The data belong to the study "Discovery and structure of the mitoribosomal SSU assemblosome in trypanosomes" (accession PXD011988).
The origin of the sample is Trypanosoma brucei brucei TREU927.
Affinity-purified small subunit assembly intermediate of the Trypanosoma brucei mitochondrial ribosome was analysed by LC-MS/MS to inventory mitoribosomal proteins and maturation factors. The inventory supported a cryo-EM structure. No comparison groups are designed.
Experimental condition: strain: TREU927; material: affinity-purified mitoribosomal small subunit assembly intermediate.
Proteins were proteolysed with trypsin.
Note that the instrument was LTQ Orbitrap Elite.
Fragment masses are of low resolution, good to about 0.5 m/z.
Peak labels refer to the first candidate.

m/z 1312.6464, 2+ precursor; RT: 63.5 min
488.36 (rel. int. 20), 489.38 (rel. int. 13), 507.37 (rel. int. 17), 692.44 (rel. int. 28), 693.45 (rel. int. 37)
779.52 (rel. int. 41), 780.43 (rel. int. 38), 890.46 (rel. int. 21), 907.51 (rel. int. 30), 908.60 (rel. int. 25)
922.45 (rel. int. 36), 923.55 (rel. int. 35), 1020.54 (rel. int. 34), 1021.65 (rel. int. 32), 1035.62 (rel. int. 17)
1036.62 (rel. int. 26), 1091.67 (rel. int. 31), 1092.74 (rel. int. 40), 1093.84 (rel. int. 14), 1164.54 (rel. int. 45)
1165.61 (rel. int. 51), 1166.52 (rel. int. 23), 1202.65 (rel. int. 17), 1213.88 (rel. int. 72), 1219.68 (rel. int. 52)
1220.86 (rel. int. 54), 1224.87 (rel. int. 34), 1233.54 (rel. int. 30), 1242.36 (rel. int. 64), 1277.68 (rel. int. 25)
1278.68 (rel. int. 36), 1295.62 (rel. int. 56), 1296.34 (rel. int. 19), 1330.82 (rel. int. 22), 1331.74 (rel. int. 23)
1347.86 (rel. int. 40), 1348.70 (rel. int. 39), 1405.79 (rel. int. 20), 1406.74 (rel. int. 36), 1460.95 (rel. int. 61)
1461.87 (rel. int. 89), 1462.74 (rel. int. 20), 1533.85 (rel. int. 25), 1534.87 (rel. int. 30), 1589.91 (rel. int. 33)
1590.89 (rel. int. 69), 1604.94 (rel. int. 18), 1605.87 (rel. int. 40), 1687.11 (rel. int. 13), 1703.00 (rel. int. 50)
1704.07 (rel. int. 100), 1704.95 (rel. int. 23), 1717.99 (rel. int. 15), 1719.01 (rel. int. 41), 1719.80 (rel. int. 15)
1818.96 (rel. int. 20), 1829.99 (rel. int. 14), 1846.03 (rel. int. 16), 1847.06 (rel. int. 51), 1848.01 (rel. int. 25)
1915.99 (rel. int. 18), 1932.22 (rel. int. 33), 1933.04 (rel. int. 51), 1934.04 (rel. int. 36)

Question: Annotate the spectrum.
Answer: 488.36 [y4], 692.44 [y6], 779.52 [y7], 907.51 [y8], 1020.54 [y9], 1091.67 [y10], 1219.68 [y11], 1347.86 [y12], 1460.95 [y13], 1589.91 [y14], 1703.00 [y15], 1932.22 [y17], 507.37 [b6], 693.45 [b7], 922.45 [b9], 1035.62 [b10], 1164.54 [b11], 1277.68 [b12], 1405.79 [b13], 1533.85 [b14], 1604.94 [b15], 1717.99 [b16], 1846.03 [b17], 1933.04 [b18], 890.46 [y8-NH3], 1202.65 [y11-NH3], 1330.82 [y12-NH3], 1915.99 [b18-NH3], 1348.70 [y12 isotope], 1534.87 [b14 isotope], 1934.04 [b18 isotope]

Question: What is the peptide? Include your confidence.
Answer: AAGHGLWNDLELQQALQSGFEPSR
Probability correct: 0.99

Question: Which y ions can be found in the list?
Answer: y4, y6, y7, y8, y9, y10, y11, y12, y13, y14, y15 and y17.

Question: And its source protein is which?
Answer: tRNA pseudouridine synthase A-like protein (Tb10.61.0690, Q387U9), residues 507 to 530.

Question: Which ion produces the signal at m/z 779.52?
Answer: What appears at m/z 779.52 is y7, namely the last 7 residues (SGFEPSR), charge 1+.

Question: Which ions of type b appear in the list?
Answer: b6, b7, b9, b10, b11, b12, b13, b14, b15, b16, b17 and b18.